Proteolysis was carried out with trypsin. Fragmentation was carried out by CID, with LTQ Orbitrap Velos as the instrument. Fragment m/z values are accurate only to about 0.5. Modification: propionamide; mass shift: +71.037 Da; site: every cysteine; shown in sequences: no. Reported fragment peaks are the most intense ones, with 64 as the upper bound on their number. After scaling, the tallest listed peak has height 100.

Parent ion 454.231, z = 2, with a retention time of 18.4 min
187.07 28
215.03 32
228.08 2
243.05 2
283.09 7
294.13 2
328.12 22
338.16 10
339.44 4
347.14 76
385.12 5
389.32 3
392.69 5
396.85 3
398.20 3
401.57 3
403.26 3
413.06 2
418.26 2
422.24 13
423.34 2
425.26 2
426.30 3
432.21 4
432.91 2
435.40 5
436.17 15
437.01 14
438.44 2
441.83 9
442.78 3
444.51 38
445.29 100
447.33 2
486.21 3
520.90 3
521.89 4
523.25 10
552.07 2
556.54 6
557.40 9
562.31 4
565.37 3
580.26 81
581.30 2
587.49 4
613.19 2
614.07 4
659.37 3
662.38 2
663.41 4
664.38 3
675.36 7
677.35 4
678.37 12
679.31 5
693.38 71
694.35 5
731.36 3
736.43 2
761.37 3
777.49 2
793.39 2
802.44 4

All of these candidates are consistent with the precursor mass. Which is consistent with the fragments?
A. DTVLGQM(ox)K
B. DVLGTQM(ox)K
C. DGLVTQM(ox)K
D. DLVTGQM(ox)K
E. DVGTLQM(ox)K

Select B (DVLGTQM(ox)K).

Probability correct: 99%
Fragment matches: 187.07 is a2 | 215.03 is b2 | 294.13 is y2 | 328.12 is b3 | 338.16 is y6-H2O 2+ | 347.14 is y6 2+ | 385.12 is b4 | 422.24 is y3 | 423.34 is y3 isotope | 445.29 is parent-H2O 2+ | 486.21 is b5 | 523.25 is y4 | 562.31 is y5-H2O | 580.26 is y5 | 581.30 is y5 isotope | 675.36 is y6-H2O | 693.38 is y6 | 694.35 is y6 isotope | 761.37 is b7